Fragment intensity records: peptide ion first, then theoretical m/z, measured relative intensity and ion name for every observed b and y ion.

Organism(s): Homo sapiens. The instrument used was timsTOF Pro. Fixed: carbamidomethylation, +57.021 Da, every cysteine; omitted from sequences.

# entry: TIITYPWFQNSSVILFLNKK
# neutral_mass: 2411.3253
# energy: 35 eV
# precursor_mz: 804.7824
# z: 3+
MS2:
215.139 (72) (b2)
328.223 (47) (b3)
389.251 (46) (y3)
429.271 (70) (b4)
487.823 (56) (y8++)
502.335 (8) (y4)
592.334 (35) (b5)
649.403 (38) (y5)
762.487 (37) (y6)
862.480 (51) (y14++)
875.571 (34) (y7)
911.007 (100) (y15++)
974.640 (8) (y8)
992.538 (40) (y16++)
1043.062 (49) (y17++)
1061.672 (32) (y9)
1099.604 (75) (y18++)
1148.704 (31) (y10)
1262.747 (51) (y11)
1390.805 (12) (y12)

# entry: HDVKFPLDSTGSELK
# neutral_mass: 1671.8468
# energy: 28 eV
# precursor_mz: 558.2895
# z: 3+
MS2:
260.197 (62) (y2)
419.235 (100) (b7++)
476.748 (38) (b8++)
480.257 (35) (b4)
523.772 (23) (y10++)
533.293 (38) (y5)
570.788 (57) (b10++)
599.299 (32) (b11++)
627.325 (64) (b5)
721.373 (65) (y7)
836.400 (21) (y8)
949.484 (35) (y9)
1046.536 (71) (y10)
1193.605 (11) (y11)

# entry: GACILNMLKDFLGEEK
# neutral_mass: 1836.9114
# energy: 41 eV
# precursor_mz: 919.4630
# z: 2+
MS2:
276.155 (50) (y2)
289.096 (60) (b3)
402.181 (100) (b4)
405.198 (35) (y3)
462.219 (98) (y4)
629.308 (37) (b6)
722.372 (18) (y6)
837.399 (34) (y7)
873.432 (63) (b8)
1209.618 (98) (y10)
1263.622 (15) (b11)
1323.661 (87) (y11)
1433.728 (31) (b13)
1436.745 (31) (y12)